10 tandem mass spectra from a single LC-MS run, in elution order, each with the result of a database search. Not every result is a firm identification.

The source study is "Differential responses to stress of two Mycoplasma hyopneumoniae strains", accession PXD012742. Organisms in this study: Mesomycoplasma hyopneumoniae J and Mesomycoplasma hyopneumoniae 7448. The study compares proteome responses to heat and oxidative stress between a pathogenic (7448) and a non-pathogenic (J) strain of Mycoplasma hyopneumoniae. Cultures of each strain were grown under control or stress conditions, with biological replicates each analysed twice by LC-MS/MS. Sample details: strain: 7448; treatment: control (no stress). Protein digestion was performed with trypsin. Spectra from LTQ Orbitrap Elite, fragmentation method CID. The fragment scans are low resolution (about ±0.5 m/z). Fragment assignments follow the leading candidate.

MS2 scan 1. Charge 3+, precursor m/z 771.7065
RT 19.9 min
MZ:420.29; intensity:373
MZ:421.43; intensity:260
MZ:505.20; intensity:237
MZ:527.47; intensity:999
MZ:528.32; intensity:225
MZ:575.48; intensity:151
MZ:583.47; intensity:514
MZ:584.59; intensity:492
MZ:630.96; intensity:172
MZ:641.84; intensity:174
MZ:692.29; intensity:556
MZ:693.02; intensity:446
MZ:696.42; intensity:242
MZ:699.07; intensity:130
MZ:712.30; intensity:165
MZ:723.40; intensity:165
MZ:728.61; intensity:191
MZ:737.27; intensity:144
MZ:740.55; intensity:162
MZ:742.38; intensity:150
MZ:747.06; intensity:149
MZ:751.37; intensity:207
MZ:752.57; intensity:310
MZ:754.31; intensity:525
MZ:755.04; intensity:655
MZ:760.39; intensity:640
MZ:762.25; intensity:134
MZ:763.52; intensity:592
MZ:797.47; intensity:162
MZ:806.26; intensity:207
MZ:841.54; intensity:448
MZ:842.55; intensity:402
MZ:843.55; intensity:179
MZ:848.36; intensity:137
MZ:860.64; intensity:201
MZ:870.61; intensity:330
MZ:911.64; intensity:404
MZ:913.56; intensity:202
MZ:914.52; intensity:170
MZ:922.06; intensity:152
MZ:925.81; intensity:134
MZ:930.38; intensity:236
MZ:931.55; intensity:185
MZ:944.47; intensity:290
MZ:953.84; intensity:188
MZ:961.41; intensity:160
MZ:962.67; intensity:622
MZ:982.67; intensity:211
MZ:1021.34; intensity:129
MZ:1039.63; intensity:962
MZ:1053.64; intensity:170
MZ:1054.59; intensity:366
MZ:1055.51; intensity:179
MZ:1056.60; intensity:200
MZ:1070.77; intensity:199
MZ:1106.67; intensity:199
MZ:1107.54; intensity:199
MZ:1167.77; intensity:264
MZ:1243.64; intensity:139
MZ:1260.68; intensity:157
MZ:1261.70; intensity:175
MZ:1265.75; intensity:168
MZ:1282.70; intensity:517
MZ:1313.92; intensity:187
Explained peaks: 841.54 [y7], 1053.64 [y9 +PD], 527.47 [y9^2], 1167.77 [y10 +N], 692.29 [y12^2 +SQ[+0.9840]], 806.26 [y14^2 +NL], 1106.67 [y20^2], 930.38 [b9], 1260.68 [b12 +SQ[+0.9840]N], 630.96 [b12^2], 737.27 [b14^2 +PD], 575.48 [b6 or y10-H2O^2], 913.56 [y16^2 or b9-NH3]
Call: TTTSPSQNLSQ[+0.9840]NPDPNQIDVR (very weak, 25%); alternatively TTTSPSQNLSQN[+0.9840]PDPNQIDVR (very weak, 20%); alternatively TTTSPSQN[+0.9840]LSQNPDPNQIDVR (very weak, 15%); alternatively TTTSPSQ[+0.9840]NLSQNPDPNQIDVR (very weak, 10%)
The site of the modification is ambiguous.

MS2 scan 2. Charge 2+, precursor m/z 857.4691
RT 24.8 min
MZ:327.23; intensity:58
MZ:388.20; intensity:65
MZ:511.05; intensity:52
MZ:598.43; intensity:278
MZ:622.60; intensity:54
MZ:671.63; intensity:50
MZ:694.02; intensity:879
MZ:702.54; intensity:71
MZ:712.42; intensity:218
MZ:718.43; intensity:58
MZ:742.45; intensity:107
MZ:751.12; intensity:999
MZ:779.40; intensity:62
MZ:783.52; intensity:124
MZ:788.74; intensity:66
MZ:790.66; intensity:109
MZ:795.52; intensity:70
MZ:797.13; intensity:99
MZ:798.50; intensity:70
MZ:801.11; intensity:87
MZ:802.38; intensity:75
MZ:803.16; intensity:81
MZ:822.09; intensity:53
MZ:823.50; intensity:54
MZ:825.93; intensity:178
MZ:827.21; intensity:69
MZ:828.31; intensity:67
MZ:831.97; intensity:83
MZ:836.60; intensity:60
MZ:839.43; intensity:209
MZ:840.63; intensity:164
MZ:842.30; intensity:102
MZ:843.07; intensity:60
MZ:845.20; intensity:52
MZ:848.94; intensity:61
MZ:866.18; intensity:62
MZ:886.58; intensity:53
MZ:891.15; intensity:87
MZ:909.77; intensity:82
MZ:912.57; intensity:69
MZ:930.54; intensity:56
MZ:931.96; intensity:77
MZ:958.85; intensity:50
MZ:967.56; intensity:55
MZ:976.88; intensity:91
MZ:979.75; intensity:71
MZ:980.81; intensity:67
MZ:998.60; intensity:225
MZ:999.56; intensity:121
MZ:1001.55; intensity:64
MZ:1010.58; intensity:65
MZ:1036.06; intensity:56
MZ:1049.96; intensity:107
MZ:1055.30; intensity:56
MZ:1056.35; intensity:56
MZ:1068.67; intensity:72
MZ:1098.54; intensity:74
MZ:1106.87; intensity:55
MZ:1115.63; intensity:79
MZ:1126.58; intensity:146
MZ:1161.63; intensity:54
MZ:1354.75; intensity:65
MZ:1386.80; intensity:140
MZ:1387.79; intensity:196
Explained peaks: 388.20 [y3 +LQK], 598.43 [y5 +PI], 712.42 [y6 +N], 783.52 [y7 +A], 998.60 [y9 +SQ], 1126.58 [y10 +Q], 1386.80 [y12 +PY], 694.02 [y12^2], 751.12 [y13^2 +N], 327.23 [b3 +VIN], 802.38 [b7], 930.54 [b8 +Q], 1001.55 [b9 +A], 1115.63 [b10 +N], 912.57 [b8-H2O], 1098.54 [b10-NH3], 999.56 [y9 M+1]
Call: VINPYQSQANPILQK picked at isotope +1 (strong, 90%)
Mods: none
Explained intensity: 50%

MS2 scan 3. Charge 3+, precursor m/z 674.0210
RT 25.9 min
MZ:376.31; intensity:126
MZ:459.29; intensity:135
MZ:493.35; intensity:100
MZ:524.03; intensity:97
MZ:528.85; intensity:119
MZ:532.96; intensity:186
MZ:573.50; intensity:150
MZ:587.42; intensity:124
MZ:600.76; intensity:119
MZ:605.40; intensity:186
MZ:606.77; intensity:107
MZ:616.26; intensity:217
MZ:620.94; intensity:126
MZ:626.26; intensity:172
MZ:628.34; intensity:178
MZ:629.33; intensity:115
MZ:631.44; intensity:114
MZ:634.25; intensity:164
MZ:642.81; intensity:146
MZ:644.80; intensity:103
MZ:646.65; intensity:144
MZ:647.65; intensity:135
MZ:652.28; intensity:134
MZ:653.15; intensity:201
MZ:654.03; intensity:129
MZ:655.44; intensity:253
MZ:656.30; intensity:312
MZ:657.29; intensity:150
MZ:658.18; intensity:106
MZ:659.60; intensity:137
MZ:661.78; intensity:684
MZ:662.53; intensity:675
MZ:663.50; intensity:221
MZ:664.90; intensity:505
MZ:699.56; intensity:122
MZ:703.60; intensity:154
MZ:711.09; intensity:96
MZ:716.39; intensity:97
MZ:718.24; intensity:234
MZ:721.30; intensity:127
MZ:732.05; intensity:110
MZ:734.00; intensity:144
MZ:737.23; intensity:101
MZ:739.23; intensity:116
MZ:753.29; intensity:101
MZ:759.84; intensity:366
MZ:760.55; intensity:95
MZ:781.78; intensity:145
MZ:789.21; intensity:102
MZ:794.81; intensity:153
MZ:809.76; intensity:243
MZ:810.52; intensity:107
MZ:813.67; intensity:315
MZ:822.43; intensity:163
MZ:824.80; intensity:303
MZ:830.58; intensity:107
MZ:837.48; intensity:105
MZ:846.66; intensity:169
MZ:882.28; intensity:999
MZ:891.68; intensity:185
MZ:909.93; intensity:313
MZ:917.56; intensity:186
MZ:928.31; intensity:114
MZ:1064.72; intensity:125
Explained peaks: 376.31 [y3 +KTK], 605.40 [y5 +ND], 846.66 [y7 +QI], 917.56 [y8 +A], 459.29 [y8^2], 1064.72 [y9 +F], 532.96 [y9^2], 646.65 [y11^2 +QV], 703.60 [y12^2 +N], 759.84 [y13^2 +L], 824.80 [y14^2 +E], 882.28 [y15^2 +D], 822.43 [b14^2], 813.67 [b14-H2O^2], 587.42 [b10^2 or y5-H2O]
Call: QKDELNQVFAQINDKTK picked at isotope +1 (weak, 45%); alternatively QKDELN[+0.9840]QVFAQINDKTK (very weak, 35%); alternatively Q[+0.9840]KDELNQVFAQINDKTK (very weak, 10%); alternatively QKDELNQ[+0.9840]VFAQINDKTK (very weak, 10%)
The extra dalton could be deamidation or an isotope peak.

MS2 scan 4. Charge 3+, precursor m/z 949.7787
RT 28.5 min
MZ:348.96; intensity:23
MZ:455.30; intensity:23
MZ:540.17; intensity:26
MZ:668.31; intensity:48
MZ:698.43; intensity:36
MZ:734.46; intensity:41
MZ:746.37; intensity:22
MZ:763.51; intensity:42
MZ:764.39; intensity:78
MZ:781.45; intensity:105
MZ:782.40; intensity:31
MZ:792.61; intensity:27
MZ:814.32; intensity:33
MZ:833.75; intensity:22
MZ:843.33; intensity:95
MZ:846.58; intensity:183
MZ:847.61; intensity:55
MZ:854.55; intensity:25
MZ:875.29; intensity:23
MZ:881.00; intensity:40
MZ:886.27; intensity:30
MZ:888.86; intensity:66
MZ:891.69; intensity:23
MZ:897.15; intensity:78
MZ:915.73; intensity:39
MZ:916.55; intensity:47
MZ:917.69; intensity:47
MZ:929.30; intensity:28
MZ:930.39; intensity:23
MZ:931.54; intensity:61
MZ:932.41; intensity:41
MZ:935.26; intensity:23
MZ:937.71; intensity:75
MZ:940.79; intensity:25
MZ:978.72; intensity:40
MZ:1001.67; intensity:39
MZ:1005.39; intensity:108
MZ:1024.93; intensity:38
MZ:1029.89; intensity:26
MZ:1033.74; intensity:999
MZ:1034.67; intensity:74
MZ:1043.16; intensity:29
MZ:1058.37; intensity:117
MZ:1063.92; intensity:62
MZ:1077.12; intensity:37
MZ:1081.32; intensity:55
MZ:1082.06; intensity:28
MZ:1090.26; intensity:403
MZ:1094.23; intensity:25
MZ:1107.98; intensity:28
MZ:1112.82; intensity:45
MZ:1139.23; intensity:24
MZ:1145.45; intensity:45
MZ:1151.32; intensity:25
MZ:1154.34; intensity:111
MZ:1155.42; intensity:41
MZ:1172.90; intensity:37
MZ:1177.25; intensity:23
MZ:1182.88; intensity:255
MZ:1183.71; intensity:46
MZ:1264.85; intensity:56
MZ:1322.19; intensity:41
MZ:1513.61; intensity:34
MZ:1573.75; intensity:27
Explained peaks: 698.43 [y6], 854.55 [y7 +R], 734.46 [y13^2], 846.58 [y15^2 +PQ], 1005.39 [y18^2 +DTT], 1033.74 [y19^2 +G], 1090.26 [y20^2 +I], 1154.34 [y21^2 +Q], 1182.88 [y22^2 +G], 1264.85 [y23^2 +Y], 843.33 [y23^3], 1322.19 [y24^2 +D], 540.17 [b5], 668.31 [b6 +Q], 781.45 [b7 +I], 782.40 [b7 M+1]
Call: GFDYGQIGDTTPQASNPQ[+0.9840]DRVGM[+15.9949]TFK (weak, 60%); alternatively GFDYGQIGDTTPQASN[+0.9840]PQDRVGM[+15.9949]TFK (very weak, 15%); alternatively GFDYGQIGDTTPQ[+0.9840]ASNPQDRVGM[+15.9949]TFK (very weak, 5%)
The site of the modification is ambiguous.

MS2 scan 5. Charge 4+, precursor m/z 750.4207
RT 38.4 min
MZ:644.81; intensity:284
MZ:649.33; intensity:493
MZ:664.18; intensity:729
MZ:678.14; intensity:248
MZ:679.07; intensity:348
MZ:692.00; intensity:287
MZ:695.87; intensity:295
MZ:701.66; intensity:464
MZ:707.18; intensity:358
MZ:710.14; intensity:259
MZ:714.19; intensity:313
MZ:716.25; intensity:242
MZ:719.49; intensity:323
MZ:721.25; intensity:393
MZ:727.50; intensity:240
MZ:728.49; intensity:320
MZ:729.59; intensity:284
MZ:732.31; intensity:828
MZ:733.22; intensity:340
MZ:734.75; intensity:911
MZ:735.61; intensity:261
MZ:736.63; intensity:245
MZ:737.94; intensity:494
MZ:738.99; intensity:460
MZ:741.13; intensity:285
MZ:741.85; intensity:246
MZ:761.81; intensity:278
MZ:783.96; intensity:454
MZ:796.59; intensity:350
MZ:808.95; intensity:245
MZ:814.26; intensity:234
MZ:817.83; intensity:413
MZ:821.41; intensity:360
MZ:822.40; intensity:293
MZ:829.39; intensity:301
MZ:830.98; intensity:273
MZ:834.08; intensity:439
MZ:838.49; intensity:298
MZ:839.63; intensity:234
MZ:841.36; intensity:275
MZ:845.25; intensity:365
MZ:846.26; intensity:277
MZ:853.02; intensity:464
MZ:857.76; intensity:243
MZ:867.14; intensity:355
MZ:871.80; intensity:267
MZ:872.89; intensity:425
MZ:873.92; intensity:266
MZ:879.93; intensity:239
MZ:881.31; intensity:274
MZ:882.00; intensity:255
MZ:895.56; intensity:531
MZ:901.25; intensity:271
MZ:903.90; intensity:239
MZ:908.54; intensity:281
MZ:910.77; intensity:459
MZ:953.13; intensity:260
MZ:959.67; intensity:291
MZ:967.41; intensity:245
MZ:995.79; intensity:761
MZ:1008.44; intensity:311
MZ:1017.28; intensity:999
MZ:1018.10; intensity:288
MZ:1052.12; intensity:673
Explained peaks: 649.33 [y5], 796.59 [y6 +M[+15.9949]], 895.56 [y7 +V], 871.80 [y17^2], 910.77 [b19^2], 995.79 [b21^2 +LG]
Call: VAKLQFNAGQAKPGPALAGLGIVM[+15.9949]PEFTR picked at isotope +1 (strong, 90%)
Mods: oxidation on M24
Explained intensity: 12%

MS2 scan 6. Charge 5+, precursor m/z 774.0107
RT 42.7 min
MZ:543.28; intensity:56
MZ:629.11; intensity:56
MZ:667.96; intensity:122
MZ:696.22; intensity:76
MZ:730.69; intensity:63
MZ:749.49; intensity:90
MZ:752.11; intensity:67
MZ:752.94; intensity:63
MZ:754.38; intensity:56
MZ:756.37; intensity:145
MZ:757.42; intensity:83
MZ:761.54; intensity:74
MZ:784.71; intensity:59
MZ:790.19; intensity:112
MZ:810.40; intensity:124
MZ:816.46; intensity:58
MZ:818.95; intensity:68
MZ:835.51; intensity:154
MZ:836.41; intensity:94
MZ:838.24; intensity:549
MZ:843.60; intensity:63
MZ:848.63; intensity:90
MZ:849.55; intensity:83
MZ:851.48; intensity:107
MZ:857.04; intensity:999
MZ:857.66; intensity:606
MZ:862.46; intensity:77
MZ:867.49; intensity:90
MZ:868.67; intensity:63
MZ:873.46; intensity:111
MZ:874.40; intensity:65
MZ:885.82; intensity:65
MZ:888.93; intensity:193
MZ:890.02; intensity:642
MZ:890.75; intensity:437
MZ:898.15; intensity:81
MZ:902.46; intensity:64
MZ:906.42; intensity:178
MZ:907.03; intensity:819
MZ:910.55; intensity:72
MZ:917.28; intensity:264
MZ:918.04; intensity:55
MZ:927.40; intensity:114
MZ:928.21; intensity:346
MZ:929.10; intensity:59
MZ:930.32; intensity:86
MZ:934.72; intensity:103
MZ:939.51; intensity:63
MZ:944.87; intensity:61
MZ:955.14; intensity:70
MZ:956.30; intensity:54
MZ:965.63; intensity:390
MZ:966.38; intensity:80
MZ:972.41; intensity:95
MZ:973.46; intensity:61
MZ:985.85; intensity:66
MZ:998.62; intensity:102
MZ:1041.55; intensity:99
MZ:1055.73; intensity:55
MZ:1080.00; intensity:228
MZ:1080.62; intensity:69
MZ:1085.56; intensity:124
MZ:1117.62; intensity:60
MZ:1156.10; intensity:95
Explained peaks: 756.37 [y6], 790.19 [y20^3], 838.24 [y22^3 +GS], 928.21 [y25^3 +LVG], 965.63 [y26^3 +L], 1080.00 [y29^3 +DEV], 1156.10 [y31^3 +DL], 873.46 [b8], 972.41 [b9 +V], 1085.56 [b10 +L], 857.04 [y14^2 or y23^3], 757.42 [y6 M+1], 874.40 [b8 M+1], 973.46 [b9 M+1]
Call: IEASDLDEVLLVGGSTRMPAVQ[+0.9840]SM[+15.9949]IEHTLNKKPNR (very weak, 25%); alternatively IEASDLDEVLLVGGSTRMPAVQSM[+15.9949]IEHTLNKKPN[+0.9840]R (very weak, 20%); alternatively IEASDLDEVLLVGGSTRMPAVQSM[+15.9949]IEHTLN[+0.9840]KKPNR (very weak, 15%); alternatively IEASDLDEVLLVGGSTRMPAVQSM[+15.9949]IEHTLNKKPNR picked at isotope +1 (very weak, 15%)

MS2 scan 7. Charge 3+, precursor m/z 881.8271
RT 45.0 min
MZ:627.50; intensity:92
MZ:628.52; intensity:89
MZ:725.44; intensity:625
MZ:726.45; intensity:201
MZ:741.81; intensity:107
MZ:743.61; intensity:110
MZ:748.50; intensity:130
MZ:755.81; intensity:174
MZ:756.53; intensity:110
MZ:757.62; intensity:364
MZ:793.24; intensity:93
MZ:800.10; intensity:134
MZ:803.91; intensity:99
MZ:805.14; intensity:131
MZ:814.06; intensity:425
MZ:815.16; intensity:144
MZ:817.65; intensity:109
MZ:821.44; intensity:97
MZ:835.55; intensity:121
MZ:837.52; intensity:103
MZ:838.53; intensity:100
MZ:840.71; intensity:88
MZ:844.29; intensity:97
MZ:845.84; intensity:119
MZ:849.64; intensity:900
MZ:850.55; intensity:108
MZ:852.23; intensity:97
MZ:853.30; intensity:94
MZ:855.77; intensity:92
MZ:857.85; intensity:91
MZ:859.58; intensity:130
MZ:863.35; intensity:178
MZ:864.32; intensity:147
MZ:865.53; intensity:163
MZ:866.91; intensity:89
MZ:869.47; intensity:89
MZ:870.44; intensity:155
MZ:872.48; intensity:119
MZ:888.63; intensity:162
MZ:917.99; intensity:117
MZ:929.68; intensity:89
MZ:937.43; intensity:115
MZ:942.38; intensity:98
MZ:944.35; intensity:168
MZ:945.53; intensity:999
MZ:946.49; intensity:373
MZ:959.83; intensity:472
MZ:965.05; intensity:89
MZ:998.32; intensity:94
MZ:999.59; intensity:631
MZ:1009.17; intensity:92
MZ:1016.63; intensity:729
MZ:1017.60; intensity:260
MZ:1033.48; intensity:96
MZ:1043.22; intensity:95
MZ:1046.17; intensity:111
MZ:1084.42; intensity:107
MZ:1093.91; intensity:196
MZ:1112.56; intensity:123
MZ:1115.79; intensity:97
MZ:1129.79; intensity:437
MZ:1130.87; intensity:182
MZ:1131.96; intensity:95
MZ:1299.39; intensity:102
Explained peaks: 725.44 [y6], 888.63 [y7 +Y], 945.53 [y8 +G], 1016.63 [y9 +A], 1129.79 [y10 +L], 944.35 [y17^2], 1093.91 [y20^2 +GLE], 627.50 [b6], 756.53 [b7 +E], 757.62 [b14^2], 814.06 [b15^2 +L], 849.64 [b16^2 +A], 959.83 [b18^2 +GY], 726.45 [y6 M+1], 946.49 [y8 M+1], 1017.60 [y9 M+1], 1130.87 [y10 M+1]
Call: SIQKGLEEKMQAGILAGYPLINLR picked at isotope +1 (weak, 55%); alternatively SIQKGLEEKMQ[+0.9840]AGILAGYPLINLR (very weak, 30%)
The extra dalton could be deamidation or an isotope peak.

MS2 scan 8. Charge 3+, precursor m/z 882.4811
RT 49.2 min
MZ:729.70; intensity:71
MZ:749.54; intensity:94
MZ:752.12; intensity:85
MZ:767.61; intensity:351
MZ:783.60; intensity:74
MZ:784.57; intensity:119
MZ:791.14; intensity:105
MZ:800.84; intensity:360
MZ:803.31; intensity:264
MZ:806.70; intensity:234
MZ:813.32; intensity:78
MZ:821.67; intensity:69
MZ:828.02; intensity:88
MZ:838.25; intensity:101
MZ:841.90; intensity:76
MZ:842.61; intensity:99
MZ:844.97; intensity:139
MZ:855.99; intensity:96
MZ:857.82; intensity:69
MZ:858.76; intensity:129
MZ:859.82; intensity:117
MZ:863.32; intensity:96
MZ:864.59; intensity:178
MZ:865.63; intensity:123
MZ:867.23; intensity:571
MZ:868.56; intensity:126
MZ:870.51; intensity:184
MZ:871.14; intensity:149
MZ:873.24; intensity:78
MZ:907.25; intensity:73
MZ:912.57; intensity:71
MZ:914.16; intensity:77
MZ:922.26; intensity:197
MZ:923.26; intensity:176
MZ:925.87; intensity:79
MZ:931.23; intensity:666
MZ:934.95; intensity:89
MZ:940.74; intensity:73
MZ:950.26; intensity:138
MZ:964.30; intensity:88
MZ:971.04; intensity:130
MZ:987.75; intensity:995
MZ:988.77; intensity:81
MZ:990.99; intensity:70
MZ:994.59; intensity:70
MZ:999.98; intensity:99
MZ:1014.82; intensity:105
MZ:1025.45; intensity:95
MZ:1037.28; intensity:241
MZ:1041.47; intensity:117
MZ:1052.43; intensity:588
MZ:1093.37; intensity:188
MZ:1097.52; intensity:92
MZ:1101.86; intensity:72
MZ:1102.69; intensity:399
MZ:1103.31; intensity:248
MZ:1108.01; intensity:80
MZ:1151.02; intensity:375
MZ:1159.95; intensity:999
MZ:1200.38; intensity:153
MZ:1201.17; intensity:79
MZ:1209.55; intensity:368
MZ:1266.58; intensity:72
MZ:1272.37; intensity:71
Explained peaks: 767.61 [y15^2], 803.31 [y16^2 +A], 867.23 [y17^2 +Q[+0.9840]], 931.23 [y18^2 +Q], 987.75 [y19^2 +L], 1052.43 [y20^2 +E], 1103.31 [y21^2 +T], 1159.95 [y22^2 +N], 1209.55 [y23^2 +V], 1266.58 [y24^2 +N], 784.57 [b7], 912.57 [b8 +Q], 1041.47 [b9 +Q[+0.9840]], 1108.01 [b21^2]
Call: INVNTELQQ[+0.9840]ANAAAISEFVLSGKVK (very weak, 25%); alternatively INVNTELQQAN[+0.9840]AAAISEFVLSGKVK (very weak, 25%); alternatively INVN[+0.9840]TELQQANAAAISEFVLSGKVK (very weak, 15%); alternatively INVNTELQ[+0.9840]QANAAAISEFVLSGKVK (very weak, 15%)
The site of the modification is ambiguous.

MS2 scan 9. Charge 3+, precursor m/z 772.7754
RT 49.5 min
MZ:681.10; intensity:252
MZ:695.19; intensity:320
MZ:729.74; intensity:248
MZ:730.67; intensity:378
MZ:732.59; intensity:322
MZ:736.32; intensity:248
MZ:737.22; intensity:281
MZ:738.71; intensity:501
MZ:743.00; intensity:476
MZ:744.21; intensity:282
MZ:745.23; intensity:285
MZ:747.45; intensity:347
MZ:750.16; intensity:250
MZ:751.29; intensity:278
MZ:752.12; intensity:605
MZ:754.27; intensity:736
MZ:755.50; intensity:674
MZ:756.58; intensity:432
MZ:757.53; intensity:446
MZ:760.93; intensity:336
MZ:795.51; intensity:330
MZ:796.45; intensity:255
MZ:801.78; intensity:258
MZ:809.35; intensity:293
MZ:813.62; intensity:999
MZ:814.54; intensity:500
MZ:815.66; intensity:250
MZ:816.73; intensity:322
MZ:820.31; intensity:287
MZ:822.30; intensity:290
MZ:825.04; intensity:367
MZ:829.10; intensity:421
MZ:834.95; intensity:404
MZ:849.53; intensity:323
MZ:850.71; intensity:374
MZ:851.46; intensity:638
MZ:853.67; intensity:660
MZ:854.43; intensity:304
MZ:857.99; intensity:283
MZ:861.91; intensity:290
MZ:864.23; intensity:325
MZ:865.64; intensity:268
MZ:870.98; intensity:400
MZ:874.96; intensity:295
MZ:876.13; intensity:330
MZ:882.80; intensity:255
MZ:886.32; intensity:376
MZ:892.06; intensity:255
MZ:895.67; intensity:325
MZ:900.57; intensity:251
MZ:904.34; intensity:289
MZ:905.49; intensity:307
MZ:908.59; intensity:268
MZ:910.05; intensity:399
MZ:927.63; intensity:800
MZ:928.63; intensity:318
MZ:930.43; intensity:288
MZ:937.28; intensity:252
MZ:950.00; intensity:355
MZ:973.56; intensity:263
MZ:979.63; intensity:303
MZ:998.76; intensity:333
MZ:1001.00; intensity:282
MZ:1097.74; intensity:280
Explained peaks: 813.62 [y7], 927.63 [y8 +N], 998.76 [y9 +A], 1097.74 [y10 +V], 834.95 [y16^2], 905.49 [b9], 695.19 [b14^2], 752.12 [b15^2 +N], 814.54 [y7 M+1], 928.63 [y8 M+1]
Call: VKESGFSGISIIVANPVDIITR picked at isotope +1 (moderate, 70%)

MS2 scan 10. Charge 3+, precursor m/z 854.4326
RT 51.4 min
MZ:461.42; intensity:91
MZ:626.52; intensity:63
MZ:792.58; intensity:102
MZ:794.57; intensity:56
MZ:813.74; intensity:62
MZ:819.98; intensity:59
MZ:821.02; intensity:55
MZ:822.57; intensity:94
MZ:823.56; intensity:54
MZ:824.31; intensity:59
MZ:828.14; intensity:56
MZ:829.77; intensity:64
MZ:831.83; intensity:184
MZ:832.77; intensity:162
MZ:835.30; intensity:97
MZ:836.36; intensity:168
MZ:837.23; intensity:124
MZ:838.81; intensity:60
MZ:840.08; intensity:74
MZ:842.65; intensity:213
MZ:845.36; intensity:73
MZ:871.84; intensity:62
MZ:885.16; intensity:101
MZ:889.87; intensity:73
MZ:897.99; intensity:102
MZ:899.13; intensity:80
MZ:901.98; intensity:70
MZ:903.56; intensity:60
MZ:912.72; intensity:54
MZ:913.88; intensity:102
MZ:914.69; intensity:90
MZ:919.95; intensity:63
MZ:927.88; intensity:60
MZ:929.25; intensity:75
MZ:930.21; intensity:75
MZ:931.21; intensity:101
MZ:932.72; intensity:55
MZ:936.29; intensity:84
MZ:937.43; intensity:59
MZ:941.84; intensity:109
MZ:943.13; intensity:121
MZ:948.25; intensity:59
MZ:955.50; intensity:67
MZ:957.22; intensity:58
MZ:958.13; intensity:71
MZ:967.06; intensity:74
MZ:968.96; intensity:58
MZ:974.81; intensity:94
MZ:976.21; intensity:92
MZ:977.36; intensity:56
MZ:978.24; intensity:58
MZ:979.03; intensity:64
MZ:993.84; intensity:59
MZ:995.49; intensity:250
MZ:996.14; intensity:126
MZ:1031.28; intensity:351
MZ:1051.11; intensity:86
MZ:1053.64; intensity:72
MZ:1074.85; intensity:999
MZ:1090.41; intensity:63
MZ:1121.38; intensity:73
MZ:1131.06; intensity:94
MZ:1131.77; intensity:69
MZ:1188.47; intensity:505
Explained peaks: 626.52 [y11^2], 913.88 [y16^2], 1031.28 [y18^2 +AY], 1074.85 [y19^2 +S], 1131.06 [y20^2 +L], 1188.47 [y21^2 +N], 792.58 [y21^3], 845.36 [b8-H2O], 835.30 [y22^3 or a8]
Call: GQNLSAYEFLADIKSGFFPGDKR picked at isotope +1 (weak, 40%); alternatively GQN[+0.9840]LSAYEFLADIKSGFFPGDKR (very weak, 35%)
The extra dalton could be deamidation or an isotope peak.